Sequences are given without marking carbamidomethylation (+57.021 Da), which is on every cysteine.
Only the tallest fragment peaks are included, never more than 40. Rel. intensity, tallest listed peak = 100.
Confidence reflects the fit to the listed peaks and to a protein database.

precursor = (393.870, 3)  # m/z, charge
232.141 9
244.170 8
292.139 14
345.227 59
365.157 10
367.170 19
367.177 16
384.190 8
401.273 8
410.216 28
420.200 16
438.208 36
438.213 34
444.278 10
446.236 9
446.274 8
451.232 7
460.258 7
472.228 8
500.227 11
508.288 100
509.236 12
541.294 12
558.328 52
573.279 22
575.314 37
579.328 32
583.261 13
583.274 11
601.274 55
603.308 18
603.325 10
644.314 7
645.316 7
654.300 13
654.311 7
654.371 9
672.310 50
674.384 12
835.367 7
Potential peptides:
1. TAHGAYAYLGR (confident)
PTMs: none | Share of listed intensity explained: 59% | Cleavages seen: 6 of 10 | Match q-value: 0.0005 | Precursor neutral mass: 1178.588 Da | Order not fixed by the main ion series: T1-G4, G10-R11
Explained peaks: 508.288 y_4 | 345.227 y_3 | 601.274 b_6 | 672.310 b_7 | 438.208 b_5 | 579.328 y_5 | 410.216 a_5 | 573.279 a_6 | 367.170 b_4 | 420.200 b_5-H2O | 292.139 b_3-H2O | 654.300 b_7-H2O | 583.261 b_6-H2O | 232.141 y_2 | 644.314 a_7 | 835.367 b_8

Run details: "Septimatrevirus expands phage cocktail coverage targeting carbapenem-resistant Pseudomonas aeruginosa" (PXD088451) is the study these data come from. Digest: trypsin. The instrument in this experiment was timsTOF HT.